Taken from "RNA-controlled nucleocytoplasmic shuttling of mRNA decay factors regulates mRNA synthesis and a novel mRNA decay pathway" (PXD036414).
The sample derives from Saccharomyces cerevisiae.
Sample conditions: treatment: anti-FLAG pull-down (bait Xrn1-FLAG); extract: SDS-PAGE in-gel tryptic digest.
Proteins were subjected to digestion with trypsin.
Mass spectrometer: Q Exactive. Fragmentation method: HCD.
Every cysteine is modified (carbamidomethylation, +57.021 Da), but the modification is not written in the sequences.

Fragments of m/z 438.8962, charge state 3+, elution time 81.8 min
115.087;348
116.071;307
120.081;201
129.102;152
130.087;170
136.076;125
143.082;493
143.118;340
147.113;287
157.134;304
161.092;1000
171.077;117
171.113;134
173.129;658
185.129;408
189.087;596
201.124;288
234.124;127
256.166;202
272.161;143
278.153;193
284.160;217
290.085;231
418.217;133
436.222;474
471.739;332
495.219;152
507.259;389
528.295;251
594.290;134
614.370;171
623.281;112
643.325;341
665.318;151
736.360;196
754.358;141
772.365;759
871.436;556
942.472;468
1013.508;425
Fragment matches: 115.09: int. AA-CO | 129.10: y_1-H2O | 130.09: y_1-NH3 | 143.08: int. AA | 143.12: int. AV-CO | 147.11: y_1 | 157.13: int. IA-CO | 161.09: a_2 | 171.08: b_2-H2O | 171.11: int. AV | 173.13: int. SI-CO | 185.13: int. IA | 189.09: b_2 | 201.12: int. SI | 256.17: int. IAA | 272.16: int. SIA | 278.15: y_2 | 284.16: b_3-H2O | 436.22: y_7²⁺ | 471.74: y_8²⁺ | 495.22: int. EDHI | 507.26: y_9²⁺ | 528.30: y_4 | 643.33: y_5 | 754.36: y_6-H2O | 772.37: y_6 | 871.44: y_7 | 942.47: y_8 | 1013.51: y_9
Best match: TSIAAVEDHIMK
Probability correct: 0.99
Other contenders: -
PTMs: none | Precursor error: +1.4 ppm | Intensity explained: 85% | Backbone bonds with an ion: 9 of 11 | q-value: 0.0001 | Protein: 5'-3' exoribonuclease 1 (XRN1, P22147) | Location: 1118-1129 | Taxon: Saccharomyces cerevisiae | Observed mass: 1313.667 Da